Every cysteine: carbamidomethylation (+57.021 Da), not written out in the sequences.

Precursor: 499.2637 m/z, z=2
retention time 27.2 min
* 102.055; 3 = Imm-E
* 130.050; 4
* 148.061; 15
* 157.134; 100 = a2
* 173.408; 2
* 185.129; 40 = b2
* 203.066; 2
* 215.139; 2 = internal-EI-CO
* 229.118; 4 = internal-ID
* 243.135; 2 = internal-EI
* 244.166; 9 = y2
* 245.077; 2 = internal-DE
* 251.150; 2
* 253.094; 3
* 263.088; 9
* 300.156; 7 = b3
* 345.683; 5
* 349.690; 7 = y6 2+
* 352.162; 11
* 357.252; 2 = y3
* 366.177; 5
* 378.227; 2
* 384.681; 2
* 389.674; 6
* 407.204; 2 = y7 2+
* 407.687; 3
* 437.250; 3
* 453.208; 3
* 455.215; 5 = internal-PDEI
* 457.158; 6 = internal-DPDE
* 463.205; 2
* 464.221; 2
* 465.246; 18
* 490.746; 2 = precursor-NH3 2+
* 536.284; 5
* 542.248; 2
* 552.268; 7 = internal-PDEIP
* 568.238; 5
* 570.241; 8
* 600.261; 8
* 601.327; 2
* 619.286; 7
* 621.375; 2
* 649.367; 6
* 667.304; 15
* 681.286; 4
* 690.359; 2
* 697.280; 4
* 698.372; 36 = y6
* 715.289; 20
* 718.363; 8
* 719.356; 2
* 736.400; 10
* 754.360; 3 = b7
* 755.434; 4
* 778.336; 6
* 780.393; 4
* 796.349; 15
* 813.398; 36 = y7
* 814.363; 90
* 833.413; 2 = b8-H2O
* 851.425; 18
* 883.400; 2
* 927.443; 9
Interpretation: AIDPDEIPK (firm)
Precursor mass error: +0.1 ppm; Matched intensity: 44%; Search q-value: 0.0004; From protein: Glycerol-3-phosphate responsive antiterminator (FEAC_21430, A0A0D8FV75); Location: 7-15; Measured neutral mass: 996.513 Da

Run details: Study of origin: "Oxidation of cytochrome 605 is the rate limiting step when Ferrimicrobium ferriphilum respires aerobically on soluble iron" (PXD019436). The material is from Ferrimicrobium acidiphilum DSM 19497. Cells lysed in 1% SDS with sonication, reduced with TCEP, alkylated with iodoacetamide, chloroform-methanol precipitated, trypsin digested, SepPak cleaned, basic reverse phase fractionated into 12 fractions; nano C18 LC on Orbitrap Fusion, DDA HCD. Sample details: strain: DSM 19497; material: cells. Proteolysis was carried out with trypsin. The fragmentation method was HCD, and the measurements were made on Orbitrap Fusion.